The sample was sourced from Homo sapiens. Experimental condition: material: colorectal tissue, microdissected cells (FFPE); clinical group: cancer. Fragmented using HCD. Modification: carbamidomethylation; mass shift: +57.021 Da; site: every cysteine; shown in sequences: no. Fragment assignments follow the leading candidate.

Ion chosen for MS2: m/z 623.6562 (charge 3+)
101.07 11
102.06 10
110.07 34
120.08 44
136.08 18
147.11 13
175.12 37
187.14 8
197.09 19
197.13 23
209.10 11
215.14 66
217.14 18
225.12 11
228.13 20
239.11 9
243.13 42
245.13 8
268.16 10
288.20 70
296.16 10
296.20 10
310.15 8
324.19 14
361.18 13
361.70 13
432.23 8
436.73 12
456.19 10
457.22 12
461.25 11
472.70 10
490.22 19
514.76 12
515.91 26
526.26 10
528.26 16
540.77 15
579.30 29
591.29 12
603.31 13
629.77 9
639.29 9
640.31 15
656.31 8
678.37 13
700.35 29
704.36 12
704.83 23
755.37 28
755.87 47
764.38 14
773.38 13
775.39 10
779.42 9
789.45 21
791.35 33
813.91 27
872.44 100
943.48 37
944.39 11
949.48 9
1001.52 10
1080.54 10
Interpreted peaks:
* 101.07 = Imm-Q
* 102.06 = a(1)
* 110.07 = Imm-H
* 120.08 = Imm-F
* 175.12 = y(1)
* 209.10 = HA internal
* 215.14 = a(2)
* 225.12 = b(2)-H2O
* 228.13 = VQ internal
* 239.11 = TH internal
* 243.13 = b(2)
* 310.15 = THA internal
* 324.19 = b(3)-H2O
* 361.18 = y(3)
* 436.73 = y(8)^2+
* 457.22 = AFTH internal
* 490.22 = y(4)
* 540.77 = y(10)^2+
* 591.29 = y(11)^2+
* 603.31 = y(5)
* 656.31 = y(12)-NH3^2+
* 700.35 = y(13)^2+
* 704.36 = y(6)
* 755.37 = y(14)-H2O^2+
* 755.87 = y(14)-NH3^2+
* 764.38 = y(14)^2+
* 775.39 = y(7)
* 813.91 = y(15)^2+
* 872.44 = y(8)
* 943.48 = y(9)
* 1080.54 = y(10)
Proposed peptide: ELVQAFTHAPATLEADR
How sure: almost certain
Not ruled out: none found
Theoretical neutral mass: 1867.9428 Da | Precursor mass error: +2.1 ppm | Residues the ladder does not order: E1-L2, A5-F6, A15-D16